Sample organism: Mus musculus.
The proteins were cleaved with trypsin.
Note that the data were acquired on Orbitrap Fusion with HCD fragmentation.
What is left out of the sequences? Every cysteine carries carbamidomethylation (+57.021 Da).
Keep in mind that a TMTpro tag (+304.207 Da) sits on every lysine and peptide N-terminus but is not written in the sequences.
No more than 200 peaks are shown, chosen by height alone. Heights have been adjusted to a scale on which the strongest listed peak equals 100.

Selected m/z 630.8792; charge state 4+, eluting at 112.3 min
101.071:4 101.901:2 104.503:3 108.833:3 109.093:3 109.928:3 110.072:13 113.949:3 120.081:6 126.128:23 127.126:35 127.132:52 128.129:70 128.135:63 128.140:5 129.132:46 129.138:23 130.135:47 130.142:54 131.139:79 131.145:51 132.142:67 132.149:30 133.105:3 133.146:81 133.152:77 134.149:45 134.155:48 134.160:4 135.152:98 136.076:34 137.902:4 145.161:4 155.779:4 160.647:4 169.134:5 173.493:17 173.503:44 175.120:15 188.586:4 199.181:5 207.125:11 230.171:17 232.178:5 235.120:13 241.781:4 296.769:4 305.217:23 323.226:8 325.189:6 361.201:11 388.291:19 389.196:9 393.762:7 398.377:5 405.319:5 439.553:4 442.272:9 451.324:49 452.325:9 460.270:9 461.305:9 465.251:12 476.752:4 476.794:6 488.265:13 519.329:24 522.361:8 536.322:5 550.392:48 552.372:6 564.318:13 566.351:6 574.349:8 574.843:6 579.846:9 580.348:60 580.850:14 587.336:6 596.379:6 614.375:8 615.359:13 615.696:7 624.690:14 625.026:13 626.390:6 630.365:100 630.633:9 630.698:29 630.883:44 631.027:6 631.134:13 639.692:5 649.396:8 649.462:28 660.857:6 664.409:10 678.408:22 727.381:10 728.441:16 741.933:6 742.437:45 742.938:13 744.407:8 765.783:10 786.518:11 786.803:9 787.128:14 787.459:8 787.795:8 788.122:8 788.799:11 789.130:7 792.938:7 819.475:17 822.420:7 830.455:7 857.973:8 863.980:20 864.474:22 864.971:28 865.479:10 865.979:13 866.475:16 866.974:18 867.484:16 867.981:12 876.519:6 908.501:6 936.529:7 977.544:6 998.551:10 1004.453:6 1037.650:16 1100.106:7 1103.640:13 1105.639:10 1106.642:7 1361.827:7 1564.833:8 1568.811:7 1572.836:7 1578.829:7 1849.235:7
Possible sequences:
1. CVYKPVQPGPHVVK: 99%
Modified residues: only the fixed ones
Elemental formula: C98[13C]21H193N23[15N]6O27S
Calculated mass: 2519.4868 Da
Intensity explained: 64%
Protein: Filamin-B (Flnb, Q80X90)
Organism: Mus musculus
Precursor neutral mass: 2519.488 Da
Order not fixed by the main ion series: P5-V6, P8-G9
What each peak is: 135.152 reporter ion; 133.146 reporter ion; 131.139 reporter ion; 133.152 reporter ion; 128.129 reporter ion; 132.142 reporter ion; 128.135 reporter ion; 580.348 b4++; 130.142 reporter ion; 127.132 reporter ion; 131.145 reporter ion; 451.324 y1; 550.392 y2; 134.155 reporter ion; 130.135 reporter ion; 129.132 reporter ion; 134.149 reporter ion; 742.437 b7++; 630.883 prec++++; 127.126 reporter ion; 136.076 Imm-Y; 132.149 reporter ion; 649.462 y3; 519.329 y7++; 129.138 reporter ion; 305.217 cleaved tag; 126.128 reporter ion; 678.408 b6++; 819.475 b9++; 1037.650 y7; 580.850 b4++ 13C; 624.690 b11+++; 625.026 b11+++ 13C; 564.318 b2; 631.134 prec++++ 13C; 110.072 Imm-H; 488.265 int PGPHV; 742.938 b7++ 13C; 465.251 b1; 786.518 y4; 727.381 b3; 452.325 y1 13C; 389.196 int PGPH; 1361.827 y10; 393.762 y4++; 936.529 b11++; 574.843 y8-NH3++; 325.189 int PVQ; 587.336 int PGPHVV; 977.544 b12-NH3++; 128.140 reporter ion; 536.322 a2; 134.160 reporter ion; 101.071 Imm-Q